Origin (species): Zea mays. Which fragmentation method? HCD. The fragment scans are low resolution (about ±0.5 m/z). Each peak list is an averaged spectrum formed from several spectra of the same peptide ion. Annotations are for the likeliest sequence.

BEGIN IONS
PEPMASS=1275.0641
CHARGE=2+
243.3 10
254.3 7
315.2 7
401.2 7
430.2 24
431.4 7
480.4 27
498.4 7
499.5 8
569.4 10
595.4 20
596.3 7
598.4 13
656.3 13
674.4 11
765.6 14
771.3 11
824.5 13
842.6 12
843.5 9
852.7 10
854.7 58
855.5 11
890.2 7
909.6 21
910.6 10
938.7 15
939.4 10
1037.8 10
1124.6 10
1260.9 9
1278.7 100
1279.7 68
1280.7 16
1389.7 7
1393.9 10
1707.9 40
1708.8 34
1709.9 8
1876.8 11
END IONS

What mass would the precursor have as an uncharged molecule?
The value is 2548.114 Da, the product of (m/z − 1.00728) and 2.

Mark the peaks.
b3-H2O+ 254.3, y3-H2O+ 315.2, b4+ 401.2, a5+ 430.2, y4+ 480.4, b6-H2O+ 569.4, y5+ 595.4, y5+ isotope 596.3, b7+ 674.4, y7+ 765.6, b9-H2O+ 824.5, b9+ 842.6, y8+ 852.7, y17++ 854.7, y18++ 890.2, y9+ 909.6, y9+ isotope 910.6, y19++ 938.7, b10+ 939.4, y10+ or y21-H2O++ 1037.8, y11+ 1124.6, y13+ 1278.7, y13+ isotope 1279.7, y14+ 1393.9, y17+ 1707.9, y17+ isotope 1708.8

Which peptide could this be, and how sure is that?
ASLEGESPAPGC[Carbamidomethyl]DPGSQGSGLDFASR - 0.99